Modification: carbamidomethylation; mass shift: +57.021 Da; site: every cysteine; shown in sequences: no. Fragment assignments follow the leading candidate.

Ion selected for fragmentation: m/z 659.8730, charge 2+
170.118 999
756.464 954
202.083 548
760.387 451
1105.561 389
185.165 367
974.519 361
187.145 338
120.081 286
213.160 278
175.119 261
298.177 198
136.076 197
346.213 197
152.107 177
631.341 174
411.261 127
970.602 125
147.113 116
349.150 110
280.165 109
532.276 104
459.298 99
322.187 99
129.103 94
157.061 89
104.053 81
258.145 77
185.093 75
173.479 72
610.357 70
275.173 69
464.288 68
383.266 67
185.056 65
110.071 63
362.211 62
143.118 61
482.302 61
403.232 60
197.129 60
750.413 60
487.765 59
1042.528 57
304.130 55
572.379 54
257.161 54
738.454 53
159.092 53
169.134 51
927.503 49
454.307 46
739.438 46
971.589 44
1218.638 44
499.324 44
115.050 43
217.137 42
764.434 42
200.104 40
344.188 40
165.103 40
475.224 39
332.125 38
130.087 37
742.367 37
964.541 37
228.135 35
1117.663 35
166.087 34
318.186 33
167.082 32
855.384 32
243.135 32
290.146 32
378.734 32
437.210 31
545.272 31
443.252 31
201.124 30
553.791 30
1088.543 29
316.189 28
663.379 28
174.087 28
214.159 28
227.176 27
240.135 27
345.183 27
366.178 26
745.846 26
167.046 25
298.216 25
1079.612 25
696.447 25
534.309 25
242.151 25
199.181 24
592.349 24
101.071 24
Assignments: 101.071 (immonium Q), 120.081 (immonium F), 129.103 (y1-H2O+), 130.087 (y1-NH3+), 147.113 (y1+), 174.087 (a2+), 185.056 (b2-NH3+), 202.083 (b2+), 257.161 (y2-H2O+), 258.145 (y2-NH3+), 275.173 (y2+), 280.165 (internal PSL-H2O), 298.177 (internal PSL), 332.125 (b3-NH3+), 346.213 (y3+), 349.150 (b3+), 378.734 (y7++), 411.261 (internal PSLL), 459.298 (y4+), 482.302 (internal PSLLA), 545.272 (b4-H2O+), 572.379 (y5+), 610.357 (internal PSLLAQ), 738.454 (y7-H2O+), 739.438 (y7-NH3+), 756.464 (y7+), 970.602 (y8+), 1117.663 (y9+)
Best candidate: SNFK[hydroxyisobutyryl]PSLLAQK
Est. probability: 90%
Mods: hydroxyisobutyrylation on K4
Share of listed intensity explained: 36%
Protein: AP-2 complex subunit mu (Ap2m1, P84091)
Precursor neutral mass: 1317.731 Da
Order not fixed by the main ion series: S1-N2, P5-S6

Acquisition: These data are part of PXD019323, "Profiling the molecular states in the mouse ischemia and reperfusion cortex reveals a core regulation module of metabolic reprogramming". The sample comes from Mus musculus. Protease for the digest: trypsin. Which instrument and fragmentation? Q Exactive Plus and HCD.